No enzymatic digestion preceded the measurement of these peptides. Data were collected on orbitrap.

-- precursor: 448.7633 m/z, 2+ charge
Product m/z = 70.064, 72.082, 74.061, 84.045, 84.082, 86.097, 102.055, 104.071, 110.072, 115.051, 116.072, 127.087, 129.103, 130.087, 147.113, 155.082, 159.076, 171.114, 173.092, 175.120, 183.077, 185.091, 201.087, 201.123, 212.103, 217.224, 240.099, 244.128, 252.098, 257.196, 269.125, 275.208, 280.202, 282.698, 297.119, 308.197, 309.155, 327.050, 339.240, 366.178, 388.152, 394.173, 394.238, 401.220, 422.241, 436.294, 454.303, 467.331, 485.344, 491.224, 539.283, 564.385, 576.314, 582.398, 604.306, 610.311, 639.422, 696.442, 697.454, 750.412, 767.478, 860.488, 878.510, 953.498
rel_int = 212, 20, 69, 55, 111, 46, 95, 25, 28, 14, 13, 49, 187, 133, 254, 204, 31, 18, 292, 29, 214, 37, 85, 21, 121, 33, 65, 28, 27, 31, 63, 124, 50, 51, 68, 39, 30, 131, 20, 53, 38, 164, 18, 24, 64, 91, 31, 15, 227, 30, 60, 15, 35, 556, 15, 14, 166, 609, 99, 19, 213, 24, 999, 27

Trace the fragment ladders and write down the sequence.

The precursor is at m/z 448.7633, its charge is 2+, and its neutral mass is 895.512 Da.

Take water plus a proton (19.018) as the start and read the y series from the C-terminus:
y1 147.113: +128.095 = K
y2 275.208: +128.095 = K
y4 485.344: +210.136 = perhaps L/I + P (order unknown)
y5 582.398: +97.054 = P
y6 639.422: +57.024 = G
y7 696.442: +57.020 = G
y8 767.478: +71.036 = A
Whole peptide (MH+) minus the last y ion: 129.04 = E

b series, reading in from the N-terminus, initial value a proton (1.007):
b2 201.087: +200.080 = perhaps A + E, or C + P (order unknown)
b? 750.412: +549.325 = an open gap
(MH+ - H2O) less the final b ion: 128.10 = K

So far the sequence reads EAGGP[gap 210.136]KK, with masses in place of the unread parts.

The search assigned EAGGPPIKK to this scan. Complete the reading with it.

210.136 Da is PI, whose residues add up to 210.137.
Peptide mass: 895.513 Da (calculated).

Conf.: confident
Assigned peaks: y1 147.113, y2 275.208, y4 485.344, y5 582.398, y6 639.422, y7 696.442, y8 767.478, b2 201.087, b8 750.412, y1-H2O 129.103, y1-NH3 130.087, y2-H2O 257.196, y4-H2O 467.331, b2-H2O 183.077, b3-H2O 240.099, b4-H2O 297.119, b5-H2O 394.173, b6-H2O 491.224, b7-H2O 604.306, a1 102.055, a2 173.092, internal-GG 115.051, internal-GP-CO 127.087, internal-GP 155.082, internal-GGP 212.103, internal-PPI 308.197, internal-GGPP 309.155, internal-PIK 339.240, internal-PPIK 436.294, imm. P 70.064, imm. E-H2O 84.045, imm. K-NH3 84.082, imm. L/I 86.097